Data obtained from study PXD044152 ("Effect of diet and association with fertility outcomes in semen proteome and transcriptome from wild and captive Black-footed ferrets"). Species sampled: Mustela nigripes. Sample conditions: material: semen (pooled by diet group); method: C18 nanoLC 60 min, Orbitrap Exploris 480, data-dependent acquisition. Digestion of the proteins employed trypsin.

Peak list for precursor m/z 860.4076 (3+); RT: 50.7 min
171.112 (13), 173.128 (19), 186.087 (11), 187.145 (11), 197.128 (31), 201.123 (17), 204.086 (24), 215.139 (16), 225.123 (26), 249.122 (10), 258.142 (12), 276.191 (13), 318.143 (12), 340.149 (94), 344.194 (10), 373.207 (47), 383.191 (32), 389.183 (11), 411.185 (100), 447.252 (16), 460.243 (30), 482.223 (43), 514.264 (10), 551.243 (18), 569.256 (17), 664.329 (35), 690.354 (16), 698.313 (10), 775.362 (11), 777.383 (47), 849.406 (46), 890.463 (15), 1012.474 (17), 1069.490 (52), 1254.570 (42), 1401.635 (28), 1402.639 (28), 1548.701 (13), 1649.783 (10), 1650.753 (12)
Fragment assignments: 373.21: y3; 460.24: y4; 664.33: y6; 849.41: y8; 1012.47: y9; 1069.49: y10; 1254.57: y12; 1401.64: y13; 1548.70: y14; 225.12: b2; 340.15: b3; 411.19: b4; 482.22: b5; 569.26: b6; 258.14: y2-H2O; 775.36: y7-NH3; 551.24: b6-H2O; 698.31: b7-H2O; 197.13: a2; 383.19: a4; 186.09: GQ internal; 187.15: TL-CO internal; 215.14: TL internal; 249.12: FT internal; 389.18: GFSP internal; 1402.64: y13 13C
Peptide candidates:
#1 (pyro)-QIDAASFTLTFFGQGYGQGFSPEK, probability 99%
Modifications: cyclisation to pyroglutamate on the N-terminus | Formula: C120H167N27O37 | Mass error: -0.3 ppm | Explained intensity: 77% | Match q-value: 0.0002 | Order taken from the database: Q1-I2, F7-T10, G13-Q14, G17-Q18, G19-F20, P22-K24